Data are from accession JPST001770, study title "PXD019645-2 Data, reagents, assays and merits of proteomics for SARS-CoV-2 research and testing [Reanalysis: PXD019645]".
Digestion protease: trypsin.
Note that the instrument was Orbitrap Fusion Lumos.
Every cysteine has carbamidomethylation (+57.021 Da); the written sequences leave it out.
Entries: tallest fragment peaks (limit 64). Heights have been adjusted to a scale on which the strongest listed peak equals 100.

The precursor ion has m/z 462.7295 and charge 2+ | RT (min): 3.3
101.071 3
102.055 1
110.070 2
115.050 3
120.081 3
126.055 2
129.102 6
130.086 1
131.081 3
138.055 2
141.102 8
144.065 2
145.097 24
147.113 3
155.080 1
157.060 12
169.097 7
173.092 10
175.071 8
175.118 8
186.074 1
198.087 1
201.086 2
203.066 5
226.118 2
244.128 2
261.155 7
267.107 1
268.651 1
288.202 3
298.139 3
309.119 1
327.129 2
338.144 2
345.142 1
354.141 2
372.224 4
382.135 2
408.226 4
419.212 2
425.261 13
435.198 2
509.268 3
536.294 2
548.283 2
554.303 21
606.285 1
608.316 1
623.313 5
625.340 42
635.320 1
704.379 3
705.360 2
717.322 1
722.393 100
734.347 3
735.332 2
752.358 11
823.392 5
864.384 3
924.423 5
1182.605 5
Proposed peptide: SDPAEHLR
Reliability: 99%
Calculated mass: 923.4461 Da
Explained intensity: 64%
Bond coverage: 7 of 7
Observed mass: 923.444 Da
Order not fixed by the main ion series: none
Fragment annotation:
101.071 3 ?
102.055 1 imm E
110.070 2 imm H
115.050 3 ?
120.081 3 ?
126.055 2 ?
129.102 6 ?
130.086 1 ?
131.081 3 ?
138.055 2 ?
141.102 8 int. PA-CO
144.065 2 ?
145.097 24 ?
147.113 3 ?
155.080 1 ?
157.060 12 ?
169.097 7 int. PA
173.092 10 int. AE-CO
175.071 8 a2
175.118 8 y1
186.074 1 ?
198.087 1 ?
201.086 2 int. AE
203.066 5 b2
226.118 2 ?
244.128 2 ?
261.155 7 ?
267.107 1 int. EH
268.651 1 y4-H2O²⁺
288.202 3 y2
298.139 3 int. PAE
309.119 1 ?
327.129 2 ?
338.144 2 int. AEH
345.142 1 ?
354.141 2 ?
372.224 4 ?
382.135 2 ?
408.226 4 ?
419.212 2 y7²⁺
425.261 13 y3
435.198 2 int. PAEH
509.268 3 ?
536.294 2 y4-H2O
548.283 2 int. PAEHL
554.303 21 y4
606.285 1 ?
608.316 1 y5-NH3
623.313 5 ?
625.340 42 y5
635.320 1 ?
704.379 3 y6-H2O
705.360 2 y6-NH3
717.322 1 ?
722.393 100 y6
734.347 3 ?
735.332 2 ?
752.358 11 ?
823.392 5 ?
864.384 3 ?
924.423 5 ?
1182.605 5 ?